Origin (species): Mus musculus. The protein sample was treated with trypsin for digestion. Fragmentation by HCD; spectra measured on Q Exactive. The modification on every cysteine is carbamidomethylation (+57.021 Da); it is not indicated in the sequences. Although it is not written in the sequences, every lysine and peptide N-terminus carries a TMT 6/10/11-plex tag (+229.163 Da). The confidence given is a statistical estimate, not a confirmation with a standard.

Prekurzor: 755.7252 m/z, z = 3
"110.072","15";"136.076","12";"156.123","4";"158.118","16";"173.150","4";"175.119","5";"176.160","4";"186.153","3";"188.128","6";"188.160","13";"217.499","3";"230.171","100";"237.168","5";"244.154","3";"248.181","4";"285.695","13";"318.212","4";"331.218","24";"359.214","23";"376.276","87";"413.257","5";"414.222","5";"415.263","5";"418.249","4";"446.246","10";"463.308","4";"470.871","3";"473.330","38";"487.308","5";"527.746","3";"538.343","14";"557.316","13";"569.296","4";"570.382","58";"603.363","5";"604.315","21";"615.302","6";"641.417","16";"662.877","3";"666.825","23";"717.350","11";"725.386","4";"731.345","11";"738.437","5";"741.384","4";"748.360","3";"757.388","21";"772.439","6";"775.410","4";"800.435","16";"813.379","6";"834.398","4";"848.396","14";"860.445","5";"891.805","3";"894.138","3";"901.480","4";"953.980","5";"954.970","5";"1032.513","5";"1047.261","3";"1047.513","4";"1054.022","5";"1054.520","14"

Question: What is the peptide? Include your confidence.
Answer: ESTGPVTCRDEYAPPK
Confidence: 99%

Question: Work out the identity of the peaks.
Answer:
ion	m/z
imm. Y	136.076
tag ion	230.171
y2^2	237.168
y3^2	285.695
a1	331.218
b1	359.214
y1	376.276
a2	418.249
b2	446.246
y2	473.330
y3	570.382
b4	604.315
y4	641.417
b10^2	666.825
b11^2	731.345
a6	772.439
b6	800.435
b13^2	848.396
b7	901.480
y15^2	953.980

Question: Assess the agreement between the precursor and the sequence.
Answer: +1.1 ppm, based on a calculated m/z of 755.7244.

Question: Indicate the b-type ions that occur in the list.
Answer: b1, b2, b4, b6, b7, b10, b11 and b13.

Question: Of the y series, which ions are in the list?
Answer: y1, y2, y3, y4 and y15.